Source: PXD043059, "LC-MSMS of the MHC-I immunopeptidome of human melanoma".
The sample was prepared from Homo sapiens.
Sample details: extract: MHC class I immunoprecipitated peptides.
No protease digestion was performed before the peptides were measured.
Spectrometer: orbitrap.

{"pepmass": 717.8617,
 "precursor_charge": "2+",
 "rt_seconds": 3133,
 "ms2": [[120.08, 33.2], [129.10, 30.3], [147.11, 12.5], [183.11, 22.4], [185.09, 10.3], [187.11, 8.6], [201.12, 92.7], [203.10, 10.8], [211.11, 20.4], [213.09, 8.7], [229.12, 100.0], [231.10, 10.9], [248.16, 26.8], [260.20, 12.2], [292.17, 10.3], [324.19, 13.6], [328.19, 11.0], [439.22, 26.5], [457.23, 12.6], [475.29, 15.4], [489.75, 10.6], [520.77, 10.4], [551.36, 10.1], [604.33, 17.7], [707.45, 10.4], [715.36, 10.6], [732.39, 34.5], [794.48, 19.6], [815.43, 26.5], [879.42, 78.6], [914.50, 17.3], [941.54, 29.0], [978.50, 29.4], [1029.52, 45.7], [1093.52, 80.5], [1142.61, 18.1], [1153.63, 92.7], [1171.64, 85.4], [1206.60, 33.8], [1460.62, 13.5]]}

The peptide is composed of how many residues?
Residue count: 12.

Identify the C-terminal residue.
K = lysine.

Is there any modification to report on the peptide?
Yes (oxidation on M6).

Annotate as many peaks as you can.
147.11,y1 +K
248.16,y2 +T
475.29,y4 +NI
604.33,y5 +E
732.39,y6 +Q
879.42,y7 +M(ox)
978.50,y8 +V
489.75,y8++
1093.52,y9 +D
1206.60,y10 +I
229.12,b2 +EV
457.23,b4 +ID
129.10,y1-H2O
715.36,y6-NH3
815.43,y7-CH4SO
914.50,y8-CH4SO
1029.52,y9-CH4SO
1142.61,y10-CH4SO
211.11,b2-H2O
324.19,b3-H2O
439.22,b4-H2O
201.12,a2
328.19,int(VID)

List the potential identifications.
EVIDVM(ox)QENITK 99%

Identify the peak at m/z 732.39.
Identity of m/z 732.39: y6 - the last 6 residues (QENITK), charge 1+.